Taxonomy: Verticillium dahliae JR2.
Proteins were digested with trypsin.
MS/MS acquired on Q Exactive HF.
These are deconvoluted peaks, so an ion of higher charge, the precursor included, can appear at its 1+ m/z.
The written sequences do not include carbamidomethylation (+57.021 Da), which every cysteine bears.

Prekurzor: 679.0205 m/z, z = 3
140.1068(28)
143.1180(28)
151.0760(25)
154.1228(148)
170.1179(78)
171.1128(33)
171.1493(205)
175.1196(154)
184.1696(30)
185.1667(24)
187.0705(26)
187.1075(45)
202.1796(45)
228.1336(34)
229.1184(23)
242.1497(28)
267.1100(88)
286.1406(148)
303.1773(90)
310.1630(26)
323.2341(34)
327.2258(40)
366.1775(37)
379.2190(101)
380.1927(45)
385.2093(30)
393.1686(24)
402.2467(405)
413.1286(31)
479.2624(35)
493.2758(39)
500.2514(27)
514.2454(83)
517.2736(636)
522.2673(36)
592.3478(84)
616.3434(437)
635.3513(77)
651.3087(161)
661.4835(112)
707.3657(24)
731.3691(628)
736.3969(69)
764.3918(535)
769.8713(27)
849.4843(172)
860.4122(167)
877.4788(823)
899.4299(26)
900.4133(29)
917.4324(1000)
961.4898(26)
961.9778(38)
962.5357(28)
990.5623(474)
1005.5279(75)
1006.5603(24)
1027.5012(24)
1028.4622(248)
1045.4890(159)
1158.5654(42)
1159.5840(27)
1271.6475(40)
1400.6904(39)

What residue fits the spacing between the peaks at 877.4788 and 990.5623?
The observed gap, 113.0835, agrees with the residue mass of leucine or isoleucine (L/I), 113.0841.

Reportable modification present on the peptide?
None.

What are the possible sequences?
IGDIVHELLQGEDVDVQR
How sure: 0.99

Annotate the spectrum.
175.12 y1, 303.18 y2, 402.25 y3, 517.27 y4, 616.34 y5, 731.37 y6, 860.41 y7, 917.43 y8, 1045.49 y9, 1158.57 y10, 1271.65 y11, 1400.69 y12, 961.49 y17^2, 171.11 b2, 286.14 b3, 635.35 b6, 764.39 b7, 877.48 b8, 990.56 b9, 500.25 y4-17, 899.43 y8-18, 900.41 y8-17, 1028.46 y9-17, 514.25 y9-18^2, 143.12 a2, 736.40 a7, 849.48 a8, 187.07 int GE, 228.13 int VQ, 229.12 int DI, 242.15 int LQ, 267.11 int HE, 366.18 int VHE, 380.19 int HEL, 385.21 int GDIV, 479.26 int IVHE, 493.28 int HELL

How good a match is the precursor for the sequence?
The mass error is +0.7 ppm, as the calculated m/z is 679.0200.

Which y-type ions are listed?
y1, y2, y3, y4, y5, y6, y7, y8, y9, y10, y11, y12 and y17.

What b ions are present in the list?
b2, b3, b6, b7, b8 and b9.